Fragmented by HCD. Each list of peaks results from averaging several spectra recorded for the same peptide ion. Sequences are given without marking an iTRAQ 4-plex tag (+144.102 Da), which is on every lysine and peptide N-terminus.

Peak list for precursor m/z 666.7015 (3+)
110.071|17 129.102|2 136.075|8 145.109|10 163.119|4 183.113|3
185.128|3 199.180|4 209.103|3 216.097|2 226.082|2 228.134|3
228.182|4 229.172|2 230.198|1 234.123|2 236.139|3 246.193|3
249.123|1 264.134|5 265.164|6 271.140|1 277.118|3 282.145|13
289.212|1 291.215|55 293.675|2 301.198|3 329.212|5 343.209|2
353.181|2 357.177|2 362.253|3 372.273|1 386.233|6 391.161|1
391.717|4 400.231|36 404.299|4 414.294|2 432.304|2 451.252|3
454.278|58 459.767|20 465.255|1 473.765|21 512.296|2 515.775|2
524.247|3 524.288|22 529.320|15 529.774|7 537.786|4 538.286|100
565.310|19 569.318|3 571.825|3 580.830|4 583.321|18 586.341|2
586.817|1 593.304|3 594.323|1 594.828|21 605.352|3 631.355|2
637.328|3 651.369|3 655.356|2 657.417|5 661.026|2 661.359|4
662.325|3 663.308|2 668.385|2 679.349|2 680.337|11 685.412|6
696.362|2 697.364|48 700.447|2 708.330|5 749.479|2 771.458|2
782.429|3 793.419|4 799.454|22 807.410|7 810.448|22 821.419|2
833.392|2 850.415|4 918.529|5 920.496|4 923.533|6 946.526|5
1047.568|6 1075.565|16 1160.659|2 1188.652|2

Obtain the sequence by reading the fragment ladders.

The precursor sits at m/z 666.7015 with charge 3+, so the neutral mass is 1997.083 Da.

y fragments, read from the C-terminus, starting with one water and one proton (19.018):
y1 291.215: +272.197 = K(+144.10)
y2 454.278: +163.063 = Y
y3 583.321: +129.043 = E
y4 697.364: +114.043 = N
y5 810.448: +113.084 = L/I
y6 923.533: +113.085 = L/I
Taking the last y ion from MH+ leaves 1074.56 = a gap (residues unknown)

b ladder from the N-terminus, baseline proton = 1.007:
b2 414.294: +413.287 = tentatively L/I + R, after taking off the terminal +144.10, order unknown
b3 529.320: +115.026 = D
b4 586.341: +57.021 = G
b5 685.412: +99.071 = V
b6 799.454: +114.042 = N
b7 946.526: +147.072 = F
b8 1075.565: +129.039 = E
b9 1188.652: +113.087 = L/I

Result: [413.287]DGVNFELLNEYK, incomplete where a mass is shown. Any L could be I.

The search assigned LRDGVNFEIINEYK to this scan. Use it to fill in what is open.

(itraq4)-LR weighs 413.287, for the gap of 413.287.
Total: 1997.083 Da calculated, 1997.083 Da from the precursor.

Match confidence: 99%
Annotated peaks:
y1	291.22
y2	454.28
y3	583.32
y4	697.36
y5	810.45
y6	923.53
b2	414.29
b3	529.32
b3^2+	265.16
b4	586.34
b4^2+	293.68
b5	685.41
b5^2+	343.21
b6	799.45
b6^2+	400.23
b7	946.53
b7^2+	473.77
b8	1075.57
b8^2+	538.29
b9	1188.65
b9^2+	594.83
b10^2+	651.37
y3-H2O	565.31
y4-H2O	679.35
y4-NH3	680.34
y5-NH3	793.42
b3-NH3	512.30
b4-NH3	569.32
b5-NH3	668.39
b6-NH3	782.43
b6-NH3^2+	391.72
b7-NH3^2+	465.26
b8-NH3^2+	529.77
a1	230.20
a5	657.42
a6	771.46
a7	918.53
a8	1047.57
a9	1160.66
precursor-NH3^3+	661.03
int. IN	228.13
int. FE-CO	249.12
int. GVN	271.14
int. FE	277.12
int. INE	357.18
int. NFE	391.16
immonium Y	136.08
intact tag	145.11